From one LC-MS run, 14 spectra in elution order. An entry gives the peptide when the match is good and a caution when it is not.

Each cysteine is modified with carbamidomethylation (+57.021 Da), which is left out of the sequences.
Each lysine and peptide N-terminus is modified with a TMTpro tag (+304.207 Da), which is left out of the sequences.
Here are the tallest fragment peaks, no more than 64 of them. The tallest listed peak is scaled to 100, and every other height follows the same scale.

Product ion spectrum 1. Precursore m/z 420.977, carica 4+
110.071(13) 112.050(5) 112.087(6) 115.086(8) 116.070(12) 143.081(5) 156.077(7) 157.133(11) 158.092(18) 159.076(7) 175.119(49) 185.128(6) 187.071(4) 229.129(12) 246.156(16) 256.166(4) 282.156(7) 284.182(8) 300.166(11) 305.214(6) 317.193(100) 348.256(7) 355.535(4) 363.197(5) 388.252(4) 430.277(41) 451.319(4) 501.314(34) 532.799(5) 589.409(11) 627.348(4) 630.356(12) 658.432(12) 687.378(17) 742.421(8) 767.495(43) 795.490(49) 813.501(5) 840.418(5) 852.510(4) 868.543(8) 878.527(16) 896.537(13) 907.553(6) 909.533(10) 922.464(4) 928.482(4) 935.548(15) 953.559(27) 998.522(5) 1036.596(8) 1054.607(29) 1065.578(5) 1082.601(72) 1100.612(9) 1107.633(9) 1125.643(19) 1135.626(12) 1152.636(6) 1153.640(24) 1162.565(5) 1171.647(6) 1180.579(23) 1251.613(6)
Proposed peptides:
1. AQQPAS[Phospho]RGALAAR, probability 0.90
Peak identities:
112.087 R-NH3 immonium
115.086 internal-AA-CO
143.081 internal-AA
157.133 internal-AL-CO
158.092 y1-NH3
175.119 y1
185.128 internal-AL
229.129 y2-NH3
246.156 y2
256.166 internal-ALA
300.166 y3-NH3
305.214 intact tag
317.193 y3
348.256 a1
430.277 y4
501.314 y5
1082.601 b8-H3PO4
1153.640 b9-H3PO4
1162.565 b8-H2O
1180.579 b8
1251.613 b9

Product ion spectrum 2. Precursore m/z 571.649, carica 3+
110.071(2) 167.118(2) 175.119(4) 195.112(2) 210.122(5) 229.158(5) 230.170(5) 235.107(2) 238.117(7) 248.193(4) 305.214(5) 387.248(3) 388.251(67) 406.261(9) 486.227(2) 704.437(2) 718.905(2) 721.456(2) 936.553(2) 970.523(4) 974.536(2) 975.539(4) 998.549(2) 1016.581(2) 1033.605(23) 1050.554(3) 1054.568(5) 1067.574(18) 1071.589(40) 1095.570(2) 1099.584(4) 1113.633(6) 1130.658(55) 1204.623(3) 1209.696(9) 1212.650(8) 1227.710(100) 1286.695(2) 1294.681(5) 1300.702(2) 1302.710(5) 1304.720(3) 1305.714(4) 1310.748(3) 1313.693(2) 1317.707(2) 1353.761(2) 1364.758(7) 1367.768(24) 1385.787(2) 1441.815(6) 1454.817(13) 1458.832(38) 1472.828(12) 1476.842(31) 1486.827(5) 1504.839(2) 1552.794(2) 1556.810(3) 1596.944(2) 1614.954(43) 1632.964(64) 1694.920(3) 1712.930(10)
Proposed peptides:
1. T[Phospho]PPPSQGKGR, probability 0.99
Peak identities:
175.119 y1
305.214 intact tag
486.227 b1
704.437 y4-NH3
721.456 y4
936.553 y6
1016.581 y7-NH3
1033.605 y7
1113.633 y8-NH3
1130.658 y8
1209.696 y9-H2O
1227.710 y9
1712.930 parent

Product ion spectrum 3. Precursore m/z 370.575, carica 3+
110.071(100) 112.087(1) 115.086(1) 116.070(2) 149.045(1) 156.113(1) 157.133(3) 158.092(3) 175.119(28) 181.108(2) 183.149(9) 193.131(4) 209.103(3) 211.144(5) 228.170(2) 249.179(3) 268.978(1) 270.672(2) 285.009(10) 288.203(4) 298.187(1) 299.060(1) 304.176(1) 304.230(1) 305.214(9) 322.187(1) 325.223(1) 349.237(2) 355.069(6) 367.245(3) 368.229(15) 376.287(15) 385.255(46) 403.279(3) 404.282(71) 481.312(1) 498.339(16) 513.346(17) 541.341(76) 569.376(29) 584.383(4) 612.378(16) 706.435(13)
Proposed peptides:
1. VHAIPLR, probability 0.99
Peak identities:
110.071 H immonium
112.087 R-NH3 immonium
158.092 y1-NH3
175.119 y1
181.108 internal-HA-CO
183.149 internal-IP-CO
193.131 y3^2
209.103 internal-HA
211.144 internal-IP
288.203 y2
305.214 intact tag
322.187 internal-HAI
367.245 y3-H2O
368.229 y3-NH3
376.287 a1
385.255 y3
404.282 b1
481.312 y4-NH3
498.339 y4
513.346 a2
541.341 b2
569.376 y5
584.383 a3
612.378 b3
706.435 y6

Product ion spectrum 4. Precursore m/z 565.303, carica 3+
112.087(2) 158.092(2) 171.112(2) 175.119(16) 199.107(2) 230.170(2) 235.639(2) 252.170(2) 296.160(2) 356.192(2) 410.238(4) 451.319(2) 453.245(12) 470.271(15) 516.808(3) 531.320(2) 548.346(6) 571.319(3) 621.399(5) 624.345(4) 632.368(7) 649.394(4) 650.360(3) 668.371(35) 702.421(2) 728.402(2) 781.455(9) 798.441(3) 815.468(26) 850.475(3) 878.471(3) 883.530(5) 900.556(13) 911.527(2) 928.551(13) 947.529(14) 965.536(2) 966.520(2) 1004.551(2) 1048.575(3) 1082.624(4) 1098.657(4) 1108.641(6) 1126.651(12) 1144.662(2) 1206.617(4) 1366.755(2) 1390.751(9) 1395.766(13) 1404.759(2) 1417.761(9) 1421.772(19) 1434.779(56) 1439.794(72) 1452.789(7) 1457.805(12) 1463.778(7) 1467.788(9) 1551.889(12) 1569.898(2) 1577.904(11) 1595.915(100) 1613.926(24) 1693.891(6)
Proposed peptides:
1. SRTPS[Phospho]LPTPPTR, probability 0.99
Peak identities:
112.087 R-NH3 immonium
158.092 y1-NH3
175.119 y1
235.639 y4^2
296.160 internal-PTP
356.192 y3-NH3
453.245 y4-NH3
470.271 y4
531.320 b2-NH3
548.346 b2
571.319 y5
621.399 a3
632.368 b3-NH3
649.394 b3
650.360 y6-H2O
668.371 y6
781.455 y7
815.468 b5-H3PO4
850.475 y8-H3PO4
928.551 b6-H3PO4
947.529 y9-H3PO4
1048.575 y10-H3PO4
1126.651 b8-H3PO4
1206.617 b8-H2O
1693.891 parent

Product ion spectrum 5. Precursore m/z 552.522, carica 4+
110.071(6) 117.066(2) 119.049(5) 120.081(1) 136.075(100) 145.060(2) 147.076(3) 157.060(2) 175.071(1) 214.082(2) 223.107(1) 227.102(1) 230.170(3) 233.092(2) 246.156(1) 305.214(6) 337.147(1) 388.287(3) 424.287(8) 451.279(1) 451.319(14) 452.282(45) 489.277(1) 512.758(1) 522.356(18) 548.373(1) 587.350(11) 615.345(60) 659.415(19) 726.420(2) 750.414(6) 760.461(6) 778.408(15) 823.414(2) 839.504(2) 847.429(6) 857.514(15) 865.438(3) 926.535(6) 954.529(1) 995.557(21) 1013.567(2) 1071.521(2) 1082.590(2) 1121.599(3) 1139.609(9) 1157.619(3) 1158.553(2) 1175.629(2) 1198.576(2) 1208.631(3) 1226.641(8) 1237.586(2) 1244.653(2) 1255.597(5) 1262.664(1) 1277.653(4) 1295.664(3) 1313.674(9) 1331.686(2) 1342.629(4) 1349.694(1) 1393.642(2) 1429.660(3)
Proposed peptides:
1. FYYSSGSSS[Phospho]PTHAK, probability 0.98
Peak identities:
110.071 H immonium
117.066 internal-SG-CO
120.081 F immonium
136.075 Y immonium
145.060 internal-SG
147.076 internal-SS-CO
157.060 internal-SS-H2O
175.071 internal-SS
305.214 intact tag
424.287 a1
451.319 y1
452.282 b1
512.758 y6^2
522.356 y2
587.350 a2
615.345 b2
659.415 y3
750.414 a3
760.461 y4
778.408 b3
839.504 y5-H2O
847.429 b4-H2O
857.514 y5
865.438 b4
926.535 y6-H3PO4
1013.567 y7-H3PO4
1157.619 y9-H3PO4
1198.576 y8
1237.586 y9-H2O
1244.653 y10-H3PO4
1255.597 y9
1331.686 y11-H3PO4
1342.629 y10
1429.660 y11

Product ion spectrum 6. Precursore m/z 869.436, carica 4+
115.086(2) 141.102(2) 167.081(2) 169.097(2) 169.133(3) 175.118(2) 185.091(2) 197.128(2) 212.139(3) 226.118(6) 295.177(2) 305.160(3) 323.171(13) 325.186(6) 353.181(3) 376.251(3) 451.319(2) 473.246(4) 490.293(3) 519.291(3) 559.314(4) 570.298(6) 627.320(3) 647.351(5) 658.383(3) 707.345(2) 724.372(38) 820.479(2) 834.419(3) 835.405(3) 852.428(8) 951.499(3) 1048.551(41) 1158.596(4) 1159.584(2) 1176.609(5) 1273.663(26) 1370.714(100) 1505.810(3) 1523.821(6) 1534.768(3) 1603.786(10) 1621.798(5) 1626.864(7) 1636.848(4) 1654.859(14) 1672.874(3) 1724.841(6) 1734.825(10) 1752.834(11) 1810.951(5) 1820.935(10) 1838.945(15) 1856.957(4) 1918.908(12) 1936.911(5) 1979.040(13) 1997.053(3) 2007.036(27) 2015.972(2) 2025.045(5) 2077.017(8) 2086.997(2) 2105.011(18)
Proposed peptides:
1. ANS[Phospho]VQASRPAPASMPSPAPPQPVQPGPPGGSR, probability 0.90
2. ANSVQAS[Phospho]RPAPASMPSPAPPQPVQPGPPGGSR, probability 0.10
Peak identities for the leading candidate:
141.102 internal-PA-CO
167.081 internal-PS-H2O
169.097 internal-PA
169.133 internal-PV-CO
175.118 y1
185.091 internal-PS
197.128 internal-PV
226.118 internal-PQ
305.160 y7-H2O^2
323.171 internal-PPQ
325.186 internal-QPV
353.181 internal-PSPA
376.251 b1
473.246 y5
490.293 b2
519.291 internal-PPQPV
559.314 b3-H3PO4
570.298 y6
627.320 y7
647.351 internal-PPQPVQ
658.383 b4-H3PO4
707.345 y8-NH3
724.372 y8
834.419 y9-H2O
835.405 y9-NH3
852.428 y9
951.499 y10
1048.551 y11
1158.596 y12-H2O
1159.584 y12-NH3
1176.609 y12
1273.663 y13
1370.714 y14
1523.821 b13-H3PO4
1534.768 b12
1603.786 b13-H2O
1621.798 b13
1654.859 b14-H3PO4
1724.841 a14
1734.825 b14-H2O
1752.834 b14
1838.945 b16-H3PO4
1918.908 b16-H2O
1936.911 b16
2007.036 b18-H3PO4
2015.972 b17-H2O
2077.017 a18
2086.997 b18-H2O
2105.011 b18

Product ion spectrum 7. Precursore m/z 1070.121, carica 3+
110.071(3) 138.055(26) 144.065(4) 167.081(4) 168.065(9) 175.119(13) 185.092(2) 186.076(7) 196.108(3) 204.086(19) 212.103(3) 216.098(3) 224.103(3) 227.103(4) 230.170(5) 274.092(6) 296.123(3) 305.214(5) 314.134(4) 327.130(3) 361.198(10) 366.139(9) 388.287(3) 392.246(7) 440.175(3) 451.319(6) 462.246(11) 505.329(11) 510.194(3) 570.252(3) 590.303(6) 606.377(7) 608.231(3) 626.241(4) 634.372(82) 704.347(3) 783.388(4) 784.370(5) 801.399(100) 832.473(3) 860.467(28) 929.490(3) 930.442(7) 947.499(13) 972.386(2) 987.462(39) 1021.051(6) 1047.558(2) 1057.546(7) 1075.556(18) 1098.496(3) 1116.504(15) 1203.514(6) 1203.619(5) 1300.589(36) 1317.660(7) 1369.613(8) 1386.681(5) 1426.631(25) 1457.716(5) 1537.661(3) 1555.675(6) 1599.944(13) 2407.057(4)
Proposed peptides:
1. SLEPESQQNS[Phospho]AEGS[Phospho]PSEGEPNQTWR, probability 0.99
Peak identities:
167.081 internal-PS-H2O
175.119 y1
185.092 internal-PS
212.103 internal-PN
216.098 internal-SQ
227.103 internal-EP
296.123 internal-PES-H2O
305.214 intact tag
314.134 internal-PES
361.198 y2
392.246 b1
462.246 y3
505.329 b2
570.252 internal-PESQQ
590.303 y4
606.377 a3
634.372 b3
704.347 y5
783.388 y6-H2O
784.370 y6-NH3
801.399 y6
832.473 a5
860.467 b5
929.490 b6-H2O
930.442 y7
947.499 b6
987.462 y8
1047.558 a7
1057.546 b7-H2O
1075.556 b7
1098.496 y9-H2O
1116.504 y9
1203.619 b8
1300.589 y11
1317.660 b9
1369.613 y12-H3PO4
1386.681 b10-H3PO4
1426.631 y13-H3PO4
1457.716 b11-H3PO4

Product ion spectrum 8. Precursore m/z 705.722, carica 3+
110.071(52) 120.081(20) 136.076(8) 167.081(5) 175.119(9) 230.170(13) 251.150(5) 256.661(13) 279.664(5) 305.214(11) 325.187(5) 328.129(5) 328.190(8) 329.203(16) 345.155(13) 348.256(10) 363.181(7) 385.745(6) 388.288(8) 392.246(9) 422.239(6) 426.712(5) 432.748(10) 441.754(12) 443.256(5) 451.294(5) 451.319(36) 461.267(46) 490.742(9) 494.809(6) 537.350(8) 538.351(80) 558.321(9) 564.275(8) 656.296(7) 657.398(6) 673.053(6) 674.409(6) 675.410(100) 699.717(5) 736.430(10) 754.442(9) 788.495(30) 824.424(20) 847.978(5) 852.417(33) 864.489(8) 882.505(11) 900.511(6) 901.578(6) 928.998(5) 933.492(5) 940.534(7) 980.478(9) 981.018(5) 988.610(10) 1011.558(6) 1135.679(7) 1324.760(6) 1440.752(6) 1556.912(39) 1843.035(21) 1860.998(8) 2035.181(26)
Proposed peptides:
1. SS[Phospho]PPVQFSLLHSK, probability 0.98
Peak identities:
110.071 H immonium
120.081 F immonium
251.150 internal-LH
305.214 intact tag
325.187 internal-PVQ
329.203 y3-H2O^2
385.745 y4-H2O^2
392.246 b1
422.239 internal-PPVQ
451.294 y5^2
451.319 y1
461.267 b2-H3PO4
494.809 y6^2
538.351 y2
558.321 b3-H3PO4
656.296 b3
657.398 y3-H2O
675.410 y3
699.717 parent-H2O^3
754.442 b5-H3PO4
788.495 y4
824.424 a5
852.417 b5
882.505 b6-H3PO4
901.578 y5
980.478 b6
988.610 y6
1135.679 y7
1440.752 b10
1556.912 y11

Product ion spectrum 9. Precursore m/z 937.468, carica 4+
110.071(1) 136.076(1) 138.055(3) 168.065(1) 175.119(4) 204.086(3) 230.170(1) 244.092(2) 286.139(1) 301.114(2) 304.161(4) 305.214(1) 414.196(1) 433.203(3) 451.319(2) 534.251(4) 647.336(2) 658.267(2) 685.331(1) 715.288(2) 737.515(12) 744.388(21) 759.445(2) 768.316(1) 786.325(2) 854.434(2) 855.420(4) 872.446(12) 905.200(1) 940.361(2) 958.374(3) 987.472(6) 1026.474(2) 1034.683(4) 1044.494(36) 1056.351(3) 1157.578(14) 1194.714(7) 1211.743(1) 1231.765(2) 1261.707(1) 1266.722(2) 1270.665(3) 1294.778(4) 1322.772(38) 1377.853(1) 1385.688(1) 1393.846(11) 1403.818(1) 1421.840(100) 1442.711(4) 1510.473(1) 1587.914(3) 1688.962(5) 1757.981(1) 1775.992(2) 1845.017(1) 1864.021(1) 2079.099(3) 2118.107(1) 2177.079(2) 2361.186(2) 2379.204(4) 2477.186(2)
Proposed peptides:
1. KPSLCQVPS[Phospho]TSSTDGAGDLLGDQPLTEER, probability 0.60
2. KPSLCQVPST[Phospho]SSTDGAGDLLGDQPLTEER, probability 0.15
3. KPSLCQVPSTS[Phospho]STDGAGDLLGDQPLTEER, probability 0.15
4. KPSLCQVPSTSS[Phospho]TDGAGDLLGDQPLTEER, probability 0.10
Peak identities for the leading candidate:
175.119 y1
244.092 internal-DQ
286.139 internal-GDL
301.114 internal-GDQ
304.161 y2
305.214 intact tag
414.196 internal-LGDQ
433.203 y3
534.251 y4
647.336 y5
685.331 internal-PSLCQV
737.515 b1
744.388 y6
854.434 y7-H2O
855.420 y7-NH3
872.446 y7
987.472 y8
1026.474 y9-H2O
1034.683 b4
1044.494 y9
1157.578 y10
1194.714 b5
1270.665 y11
1294.778 a6
1322.772 b6
1385.688 y12
1393.846 a7
1403.818 b7-H2O
1421.840 b7
1442.711 y13
1587.914 b9-H3PO4
1688.962 b10-H3PO4
1775.992 b11-H3PO4
2079.099 b14-H3PO4
2177.079 b14
2379.204 b18-H3PO4
2477.186 b18

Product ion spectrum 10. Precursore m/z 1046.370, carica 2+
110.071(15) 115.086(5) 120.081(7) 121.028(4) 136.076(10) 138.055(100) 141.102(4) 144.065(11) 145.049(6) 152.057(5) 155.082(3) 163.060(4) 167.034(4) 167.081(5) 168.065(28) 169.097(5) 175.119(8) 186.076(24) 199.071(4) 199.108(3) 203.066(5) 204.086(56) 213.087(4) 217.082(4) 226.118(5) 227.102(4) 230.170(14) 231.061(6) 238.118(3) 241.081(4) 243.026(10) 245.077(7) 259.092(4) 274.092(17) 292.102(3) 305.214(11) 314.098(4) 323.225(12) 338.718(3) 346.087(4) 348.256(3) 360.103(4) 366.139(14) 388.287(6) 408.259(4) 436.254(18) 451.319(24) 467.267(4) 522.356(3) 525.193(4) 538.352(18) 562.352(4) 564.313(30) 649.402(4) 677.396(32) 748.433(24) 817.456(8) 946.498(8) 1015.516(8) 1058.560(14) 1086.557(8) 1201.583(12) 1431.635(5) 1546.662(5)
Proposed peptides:
1. MQLAS[Phospho]ESADDDDEDS[Phospho], probability 0.55
2. MQLAS[Phospho]ES[Phospho]ADDDDEDS, probability 0.30
3. MQLASES[Phospho]ADDDDEDS[Phospho], probability 0.15
Peak identities for the leading candidate:
203.066 y2-H3PO4
305.214 intact tag
408.259 a1
436.254 b1
564.313 b2
649.402 a3
677.396 b3
748.433 b4
817.456 b5-H3PO4
946.498 b6-H3PO4

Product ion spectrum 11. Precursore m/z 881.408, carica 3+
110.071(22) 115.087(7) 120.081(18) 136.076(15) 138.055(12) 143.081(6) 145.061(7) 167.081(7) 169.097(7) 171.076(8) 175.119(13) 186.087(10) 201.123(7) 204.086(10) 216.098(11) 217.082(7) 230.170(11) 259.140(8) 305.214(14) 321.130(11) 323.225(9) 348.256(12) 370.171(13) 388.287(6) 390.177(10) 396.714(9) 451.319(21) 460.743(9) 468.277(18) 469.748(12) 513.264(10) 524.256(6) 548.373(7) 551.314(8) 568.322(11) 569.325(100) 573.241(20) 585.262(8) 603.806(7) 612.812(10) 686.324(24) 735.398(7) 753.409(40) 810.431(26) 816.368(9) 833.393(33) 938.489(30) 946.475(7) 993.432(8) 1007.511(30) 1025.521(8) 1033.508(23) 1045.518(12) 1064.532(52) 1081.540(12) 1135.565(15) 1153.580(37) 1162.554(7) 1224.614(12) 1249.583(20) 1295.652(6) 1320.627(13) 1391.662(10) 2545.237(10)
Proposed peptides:
1. YTPSGQSGAAASESLFIS[Phospho]NHAY, probability 0.99
Peak identities:
110.071 H immonium
115.087 internal-AA-CO
120.081 F immonium
136.076 Y immonium
143.081 internal-AA
145.061 internal-SG
186.087 internal-GQ
201.123 internal-SL
216.098 internal-QS
217.082 internal-SE
305.214 intact tag
370.171 internal-PSGQ
390.177 y3
468.277 b1
551.314 b2-H2O
569.325 b2
573.241 y5-H3PO4
686.324 y6-H3PO4
735.398 b4-H2O
753.409 b4
810.431 b5
833.393 y7-H3PO4
938.489 b6
946.475 y8-H3PO4
1007.511 b7-H2O
1025.521 b7
1033.508 y9-H3PO4
1064.532 b8-H2O
1135.565 b9-H2O
1153.580 b9
1162.554 y10-H3PO4
1224.614 b10
1249.583 y11-H3PO4
1295.652 b11
1320.627 y12-H3PO4
1391.662 y13-H3PO4

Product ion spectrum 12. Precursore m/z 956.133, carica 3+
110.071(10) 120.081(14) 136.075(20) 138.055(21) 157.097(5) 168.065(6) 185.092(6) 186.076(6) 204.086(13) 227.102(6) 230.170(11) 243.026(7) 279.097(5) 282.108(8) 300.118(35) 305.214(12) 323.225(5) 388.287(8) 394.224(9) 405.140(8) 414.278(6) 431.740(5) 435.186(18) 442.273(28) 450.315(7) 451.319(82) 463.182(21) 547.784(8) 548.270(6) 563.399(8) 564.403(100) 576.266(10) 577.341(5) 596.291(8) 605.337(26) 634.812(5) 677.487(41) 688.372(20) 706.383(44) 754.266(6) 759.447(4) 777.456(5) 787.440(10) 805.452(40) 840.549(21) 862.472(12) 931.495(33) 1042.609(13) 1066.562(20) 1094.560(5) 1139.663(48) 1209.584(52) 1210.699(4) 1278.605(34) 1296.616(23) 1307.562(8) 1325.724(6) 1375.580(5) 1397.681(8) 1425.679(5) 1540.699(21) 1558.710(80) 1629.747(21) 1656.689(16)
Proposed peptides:
1. HYTVGS[Phospho]YDSFDAPSDYIIK, probability 0.99
Peak identities:
110.071 H immonium
120.081 F immonium
136.075 Y immonium
157.097 internal-VG
185.092 internal-PS
279.097 internal-YD
282.108 internal-PSD-H2O
300.118 internal-PSD
305.214 intact tag
394.224 b4-H2O^2
414.278 a1
431.740 b5^2
442.273 b1
451.319 y1
463.182 internal-PSDY
547.784 b7-H3PO4^2
564.403 y2
576.266 internal-PSDYI
577.341 a2
605.337 b2
677.487 y3
688.372 b3-H2O
706.383 b3
777.456 a4
787.440 b4-H2O
805.452 b4
840.549 y4
862.472 b5
931.495 b6-H3PO4
1042.609 y6
1094.560 b7-H3PO4
1139.663 y7
1209.584 b8-H3PO4
1210.699 y8
1296.616 b9-H3PO4
1307.562 b8
1325.724 y9
1558.710 b11-H3PO4
1629.747 b12-H3PO4
1656.689 b11

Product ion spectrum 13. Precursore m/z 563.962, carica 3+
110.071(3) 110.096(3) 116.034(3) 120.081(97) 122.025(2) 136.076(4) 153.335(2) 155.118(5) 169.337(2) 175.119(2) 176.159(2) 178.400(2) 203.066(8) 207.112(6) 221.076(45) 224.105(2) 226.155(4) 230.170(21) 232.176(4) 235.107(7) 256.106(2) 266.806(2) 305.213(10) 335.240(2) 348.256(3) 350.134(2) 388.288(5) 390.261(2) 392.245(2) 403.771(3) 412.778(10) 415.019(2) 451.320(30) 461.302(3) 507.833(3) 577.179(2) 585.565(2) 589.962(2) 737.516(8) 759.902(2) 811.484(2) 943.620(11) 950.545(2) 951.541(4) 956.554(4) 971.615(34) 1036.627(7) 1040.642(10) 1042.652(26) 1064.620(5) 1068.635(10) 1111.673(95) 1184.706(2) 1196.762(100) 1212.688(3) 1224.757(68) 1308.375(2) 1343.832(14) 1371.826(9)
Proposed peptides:
1. KSFAS[Phospho]LFSD, probability 0.99
Peak identities:
116.034 y1-H2O
120.081 F immonium
203.066 y2-H2O
207.112 internal-SF-CO
221.076 y2
235.107 internal-SF
305.213 intact tag
350.134 y3-H2O
403.771 b2-H2O^2
412.778 b2^2
737.516 b1
943.620 a3
971.615 b3
1042.652 b4
1111.673 b5-H3PO4
1224.757 b6-H3PO4
1371.826 b7-H3PO4

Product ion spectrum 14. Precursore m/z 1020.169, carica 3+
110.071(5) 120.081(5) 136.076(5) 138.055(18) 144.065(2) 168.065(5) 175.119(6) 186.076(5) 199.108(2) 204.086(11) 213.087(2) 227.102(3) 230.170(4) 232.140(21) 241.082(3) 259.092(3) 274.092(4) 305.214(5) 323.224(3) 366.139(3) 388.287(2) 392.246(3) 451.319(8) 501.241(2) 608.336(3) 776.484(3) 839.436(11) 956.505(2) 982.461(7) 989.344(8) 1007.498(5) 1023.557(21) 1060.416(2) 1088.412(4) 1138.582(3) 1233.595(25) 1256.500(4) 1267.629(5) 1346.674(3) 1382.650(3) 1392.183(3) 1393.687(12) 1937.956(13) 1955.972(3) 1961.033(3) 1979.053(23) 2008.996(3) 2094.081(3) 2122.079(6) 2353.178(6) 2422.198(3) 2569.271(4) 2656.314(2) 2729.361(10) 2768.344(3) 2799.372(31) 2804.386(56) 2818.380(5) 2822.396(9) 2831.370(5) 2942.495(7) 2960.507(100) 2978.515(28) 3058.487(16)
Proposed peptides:
1. SFS[Phospho]MQDLTLIRDEDALPLQGPDGR, probability 0.95
Peak identities:
120.081 F immonium
175.119 y1
232.140 y2
305.214 intact tag
392.246 b1
501.241 y5
608.336 b3-H3PO4
839.436 y8
982.461 b6-H3PO4
1023.557 y10
1138.582 y11
1267.629 y12
1382.650 y13
1937.956 b14-H3PO4
1961.033 y18-H2O
1979.053 y18
2008.996 b15-H3PO4
2094.081 y19
2122.079 b16-H3PO4
2353.178 y21
2422.198 y22-H3PO4
2569.271 y23-H3PO4
2729.361 b22-H3PO4
3058.487 parent

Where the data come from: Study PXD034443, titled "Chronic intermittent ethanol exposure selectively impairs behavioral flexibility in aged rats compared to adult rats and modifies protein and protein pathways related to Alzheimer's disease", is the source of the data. Sample source (organism): Rattus norvegicus. The sample: material: hippocampus; time: aged (70 weeks old at start); extract: phosphopeptide enrichment; tmt mix: ethanol gavage and water gavage rats; fraction: 11. Enzyme used for proteolysis: trypsin. Instrument used: Q Exactive HF.